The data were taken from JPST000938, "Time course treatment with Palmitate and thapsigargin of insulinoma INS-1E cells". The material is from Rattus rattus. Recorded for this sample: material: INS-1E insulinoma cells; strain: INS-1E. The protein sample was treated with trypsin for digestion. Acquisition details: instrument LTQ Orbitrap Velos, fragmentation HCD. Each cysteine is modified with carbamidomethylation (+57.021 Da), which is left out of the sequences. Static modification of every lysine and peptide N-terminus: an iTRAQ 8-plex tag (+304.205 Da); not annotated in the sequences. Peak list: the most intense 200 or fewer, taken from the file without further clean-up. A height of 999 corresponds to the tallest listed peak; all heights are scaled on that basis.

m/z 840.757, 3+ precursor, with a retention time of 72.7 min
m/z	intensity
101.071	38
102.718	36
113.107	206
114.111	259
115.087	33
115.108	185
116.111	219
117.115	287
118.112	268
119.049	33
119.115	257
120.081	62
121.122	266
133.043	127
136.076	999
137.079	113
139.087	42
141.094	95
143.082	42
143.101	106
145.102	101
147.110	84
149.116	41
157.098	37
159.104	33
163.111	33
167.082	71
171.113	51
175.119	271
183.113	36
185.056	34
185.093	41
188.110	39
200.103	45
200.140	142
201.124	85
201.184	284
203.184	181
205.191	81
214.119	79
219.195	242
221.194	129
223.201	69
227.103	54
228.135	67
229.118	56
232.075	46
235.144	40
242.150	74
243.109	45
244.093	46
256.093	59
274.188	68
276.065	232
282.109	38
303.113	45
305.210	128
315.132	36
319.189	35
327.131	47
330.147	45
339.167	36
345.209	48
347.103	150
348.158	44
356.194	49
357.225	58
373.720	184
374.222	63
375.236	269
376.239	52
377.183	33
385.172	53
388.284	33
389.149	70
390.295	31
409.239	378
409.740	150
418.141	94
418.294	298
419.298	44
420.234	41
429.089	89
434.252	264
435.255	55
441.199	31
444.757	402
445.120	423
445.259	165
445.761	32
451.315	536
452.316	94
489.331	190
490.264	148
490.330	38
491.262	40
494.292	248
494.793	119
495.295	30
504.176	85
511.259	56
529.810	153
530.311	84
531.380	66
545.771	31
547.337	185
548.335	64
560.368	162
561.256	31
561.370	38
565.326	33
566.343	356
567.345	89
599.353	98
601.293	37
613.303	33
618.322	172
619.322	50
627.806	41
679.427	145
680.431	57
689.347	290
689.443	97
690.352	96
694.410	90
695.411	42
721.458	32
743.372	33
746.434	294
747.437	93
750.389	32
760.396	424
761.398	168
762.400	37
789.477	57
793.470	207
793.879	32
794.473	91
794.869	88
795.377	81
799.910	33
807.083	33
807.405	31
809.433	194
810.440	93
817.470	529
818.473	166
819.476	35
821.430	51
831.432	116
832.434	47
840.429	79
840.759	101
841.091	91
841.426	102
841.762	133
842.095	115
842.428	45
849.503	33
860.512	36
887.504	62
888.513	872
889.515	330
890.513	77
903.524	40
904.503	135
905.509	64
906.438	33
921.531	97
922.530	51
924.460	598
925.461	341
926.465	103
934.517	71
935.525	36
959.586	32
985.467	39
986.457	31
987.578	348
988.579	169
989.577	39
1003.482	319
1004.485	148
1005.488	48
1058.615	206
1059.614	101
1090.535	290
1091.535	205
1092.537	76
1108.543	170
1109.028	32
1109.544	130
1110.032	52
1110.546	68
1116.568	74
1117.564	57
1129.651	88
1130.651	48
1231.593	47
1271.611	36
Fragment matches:
  175.119 y1 +R
  274.188 y2 +V
  375.236 y3 +T
  490.264 y4 +D
  618.322 y5 +Q
  760.396 y7 +AA
  831.432 y8 +A
  1003.482 y10 +DG
  1116.568 y11 +L
  1231.593 y12 +D
  418.294 b1 +L
  489.331 b2 +A
  560.368 b3 +A
  746.434 b5 +EG
  817.470 b6 +A
  888.513 b7 +A
  987.578 b8 +V
  1058.615 b9 +A
  1129.651 b10 +A
  357.225 y3-H2O
  601.293 y5-NH3
  743.372 y7-NH3
  985.467 y10-H2O
  986.457 y10-NH3
  789.477 a6
  860.512 a7
  959.586 a8
  840.759 parent+++
  200.103 GAA internal
  214.119 AAA internal
  242.150 AAV internal
  244.093 DGA internal
  303.113 AAC internal
  315.132 AQD internal
  347.103 ACD internal
  389.149 CDL internal
  418.141 AACD internal
  504.176 CDLD internal
  101.071 immonium Q
  133.043 immonium C(cam)
  305.210 intact tag
  113.107 tag reporter
  114.111 tag reporter
  115.108 tag reporter
  116.111 tag reporter
  117.115 tag reporter
  118.112 tag reporter
  119.115 tag reporter
  121.122 tag reporter
  376.239 y3 isotope
  419.298 b1 isotope
  490.330 b2 isotope
  491.262 y4 isotope
  561.370 b3 isotope
  619.322 y5 isotope
  747.437 b5 isotope
  761.398 y7 isotope
  762.400 y7 2nd isotope
  818.473 b6 isotope
  819.476 b6 2nd isotope
  832.434 y8 isotope
  841.091 parent+++ isotope
  841.426 parent+++ 2nd isotope
  841.762 parent+++ 3rd isotope
  889.515 b7 isotope
  890.513 b7 2nd isotope
  988.579 b8 isotope
  989.577 b8 2nd isotope
  1004.485 y10 isotope
  1005.488 y10 2nd isotope
  1059.614 b9 isotope
  1117.564 y11 isotope
  1130.651 b10 isotope
Rank 1: LAAEGAAVAACDLDGAAAQDTVR (near certain)
PTMs: only the fixed ones | Elemental formula: C97[13C]7H174N31[15N]O38S | Intensity explained: 43% | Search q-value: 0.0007 | Protein match: (3R)-3-hydroxyacyl-CoA dehydrogenase (Hsd17b8, Q6MGB5) | Protein positions: 29-51